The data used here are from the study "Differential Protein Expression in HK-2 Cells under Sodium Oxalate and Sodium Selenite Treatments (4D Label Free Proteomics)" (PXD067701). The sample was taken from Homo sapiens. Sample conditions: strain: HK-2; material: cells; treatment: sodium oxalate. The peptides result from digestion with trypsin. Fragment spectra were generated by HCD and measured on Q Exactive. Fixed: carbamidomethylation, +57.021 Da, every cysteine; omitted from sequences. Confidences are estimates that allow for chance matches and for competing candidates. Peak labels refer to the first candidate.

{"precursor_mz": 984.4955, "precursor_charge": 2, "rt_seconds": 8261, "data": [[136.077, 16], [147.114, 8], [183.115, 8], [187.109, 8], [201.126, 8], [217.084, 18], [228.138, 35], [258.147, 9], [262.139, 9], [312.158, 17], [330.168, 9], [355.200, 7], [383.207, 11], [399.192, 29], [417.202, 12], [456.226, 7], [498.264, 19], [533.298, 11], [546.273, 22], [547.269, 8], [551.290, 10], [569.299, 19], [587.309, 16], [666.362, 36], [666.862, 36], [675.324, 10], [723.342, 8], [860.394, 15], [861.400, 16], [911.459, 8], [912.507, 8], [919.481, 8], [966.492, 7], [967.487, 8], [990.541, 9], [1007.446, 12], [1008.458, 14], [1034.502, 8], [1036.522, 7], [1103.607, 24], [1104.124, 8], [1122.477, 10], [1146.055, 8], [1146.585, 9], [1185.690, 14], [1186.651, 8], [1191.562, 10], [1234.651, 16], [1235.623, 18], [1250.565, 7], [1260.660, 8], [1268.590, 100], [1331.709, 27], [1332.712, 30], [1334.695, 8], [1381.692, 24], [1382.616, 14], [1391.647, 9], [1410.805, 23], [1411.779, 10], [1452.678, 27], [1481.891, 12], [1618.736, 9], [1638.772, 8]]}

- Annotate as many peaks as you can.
  1268.590 (y9); 399.192 (b4-H2O); 1452.678 (y11); 1381.692 (y10); 546.273 (y4); 498.264 (b5-H2O); 569.299 (b6-H2O); 217.084 (b2); 312.158 (b3-H2O); 587.309 (b6); 136.077 (imm Y); 861.400 (y6); 1008.458 (y7); 417.202 (b4); 675.324 (y5); 258.147 (SVA internal); 262.139 (y2); 330.168 (b3); 147.114 (y1); 1638.772 (y13); 1250.565 (y9-H2O)

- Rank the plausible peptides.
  {"DTLSVALPYFWEHFDK": 0.99}

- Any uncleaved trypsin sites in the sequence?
  None were missed.

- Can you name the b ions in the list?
  b2, b3, b4 and b6.

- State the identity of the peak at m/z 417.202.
  The ion b4 gives the peak at m/z 417.202; it corresponds to the first 4 residues (DTLS), charge 1+.